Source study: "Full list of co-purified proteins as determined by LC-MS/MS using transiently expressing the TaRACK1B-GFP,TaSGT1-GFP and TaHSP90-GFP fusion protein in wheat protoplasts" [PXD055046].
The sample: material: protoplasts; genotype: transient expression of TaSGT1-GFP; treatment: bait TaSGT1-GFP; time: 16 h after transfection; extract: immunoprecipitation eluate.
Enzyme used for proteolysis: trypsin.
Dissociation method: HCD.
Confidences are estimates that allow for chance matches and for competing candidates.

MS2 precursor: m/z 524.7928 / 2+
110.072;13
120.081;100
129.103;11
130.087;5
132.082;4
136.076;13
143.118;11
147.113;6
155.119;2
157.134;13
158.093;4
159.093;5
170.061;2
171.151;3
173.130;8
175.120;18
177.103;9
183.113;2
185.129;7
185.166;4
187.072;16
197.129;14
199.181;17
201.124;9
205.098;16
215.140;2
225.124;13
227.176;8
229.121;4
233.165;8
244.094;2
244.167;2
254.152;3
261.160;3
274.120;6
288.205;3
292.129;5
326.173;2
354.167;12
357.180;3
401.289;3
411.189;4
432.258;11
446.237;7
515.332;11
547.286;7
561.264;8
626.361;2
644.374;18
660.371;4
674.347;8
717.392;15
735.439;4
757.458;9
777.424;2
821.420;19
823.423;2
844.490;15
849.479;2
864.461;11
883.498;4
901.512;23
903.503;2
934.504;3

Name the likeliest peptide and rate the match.
FGSLENLLR
Reliability: 0.99
Other contenders: n/a

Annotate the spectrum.
y1 = 175.120, y2 = 288.205, y3 = 401.289, y4 = 515.332, y5 = 644.374, y6 = 757.458, y7 = 844.490, y8 = 901.512, b2 = 205.098, b3 = 292.129, y1-NH3 = 158.093, y5-H2O = 626.361, y8-H2O = 883.498, b3-H2O = 274.120, a2 = 177.103, internal-SL-CO = 173.130, internal-SL-H2O = 183.113, internal-LL-CO = 199.181, internal-SL = 201.124, internal-LL = 227.176, internal-EN = 244.094, internal-LEN = 357.180, imm. F = 120.081
Likely also present: FWGLDSGIR (2+, m/z 525.77): y4 = 432.258, y5 = 547.286, y6 = 660.371, y7 = 717.392